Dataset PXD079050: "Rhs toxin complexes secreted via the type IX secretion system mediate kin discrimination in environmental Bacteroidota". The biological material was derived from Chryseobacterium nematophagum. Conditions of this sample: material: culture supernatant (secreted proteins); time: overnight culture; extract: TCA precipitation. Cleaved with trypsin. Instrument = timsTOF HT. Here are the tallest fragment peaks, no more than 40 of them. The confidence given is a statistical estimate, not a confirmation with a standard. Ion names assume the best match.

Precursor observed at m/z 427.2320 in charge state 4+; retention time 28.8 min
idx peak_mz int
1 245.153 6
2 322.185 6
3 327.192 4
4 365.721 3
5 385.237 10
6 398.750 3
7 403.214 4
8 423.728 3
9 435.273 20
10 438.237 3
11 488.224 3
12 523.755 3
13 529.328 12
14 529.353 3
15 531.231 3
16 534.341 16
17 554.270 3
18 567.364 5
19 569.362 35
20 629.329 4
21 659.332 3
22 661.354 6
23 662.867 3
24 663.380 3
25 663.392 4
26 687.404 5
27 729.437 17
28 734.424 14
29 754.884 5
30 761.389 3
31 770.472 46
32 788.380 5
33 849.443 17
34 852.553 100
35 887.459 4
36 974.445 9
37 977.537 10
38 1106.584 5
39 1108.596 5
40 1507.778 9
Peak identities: 322.19 [y2 +FR] | 435.27 [y3 +L] | 534.34 [y4 +V] | 663.38 [y5 +E] | 734.42 [y6 +A] | 849.44 [y7 +D] | 977.54 [y8 +K] | 1106.58 [y9 +E] | 661.35 [y11^2 +SK] | 1507.78 [y13 +AD]
Hits:
#1 VVADSKEKDAEVLFR	confident
PTMs: none; Molecular formula: C75H124N20O25; Monoisotopic mass: 1704.9046 Da; Intensity explained: 25%; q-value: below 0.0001; Protein: Tetratricopeptide repeat protein (D1632_17585, A0A3M7L824); Organism: Chryseobacterium nematophagum; Neutral mass: 1704.899 Da; Stretches of unproven order: A3-D4, S5-K6, F14-R15